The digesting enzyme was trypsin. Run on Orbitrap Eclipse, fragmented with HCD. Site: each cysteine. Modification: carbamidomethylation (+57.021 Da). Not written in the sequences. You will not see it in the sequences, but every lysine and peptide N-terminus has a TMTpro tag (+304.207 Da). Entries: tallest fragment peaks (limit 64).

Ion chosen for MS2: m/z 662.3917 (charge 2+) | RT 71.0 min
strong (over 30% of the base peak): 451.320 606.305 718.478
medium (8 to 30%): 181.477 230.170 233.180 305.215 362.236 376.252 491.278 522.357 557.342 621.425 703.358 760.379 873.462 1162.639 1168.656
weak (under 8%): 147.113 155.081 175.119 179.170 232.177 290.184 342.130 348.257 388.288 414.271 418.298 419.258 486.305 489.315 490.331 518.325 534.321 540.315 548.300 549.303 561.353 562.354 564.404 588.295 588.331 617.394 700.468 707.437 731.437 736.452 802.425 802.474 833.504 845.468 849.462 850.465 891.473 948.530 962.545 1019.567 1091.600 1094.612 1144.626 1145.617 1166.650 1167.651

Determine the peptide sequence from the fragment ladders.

The precursor at m/z 662.3917 with charge 2+ has a neutral mass of 1322.769 Da.

y series, read from the C-terminus, starting from water plus a proton (19.018):
y1 451.320: +432.302 = K(+304.21)
y2 564.404: +113.084 = L/I
y3 621.425: +57.021 = G
y4 718.478: +97.053 = P
y5 833.504: +115.026 = D
y6 948.530: +115.026 = D
The whole peptide (MH+) lies 375.25 above the last y ion, matching A with the terminal +304.21

Reading from the N-terminal end, the b series starts at a proton (1.007):
b1 376.252: +375.245 = A with the terminal +304.21
b2 491.278: +115.026 = D
b3 606.305: +115.027 = D
b4 703.358: +97.053 = P
b5 760.379: +57.021 = G
b6 873.462: +113.083 = L/I
How far from the last b ion to MH+ minus water? 432.30 = K(+304.21)

The assignment is ADDPGIK, and calculation gives its mass as 1322.769 Da. The steps do not tell L from I, so the letters chosen there are not shown by the ladders.

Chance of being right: 0.99
Interpreted peaks: 718.48 = y4 | 606.31 = b3 | 451.32 = y1 | 491.28 = b2 | 703.36 = b4 | 305.22 = whole tag | 621.43 = y3 | 760.38 = b5 | 873.46 = b6 | 376.25 = b1 | 845.47 = a6 | 564.40 = y2 | 833.50 = y5 | 348.26 = a1 | 948.53 = y6 | 155.08 = int. PG | 588.30 = b3-H2O | 700.47 = y4-H2O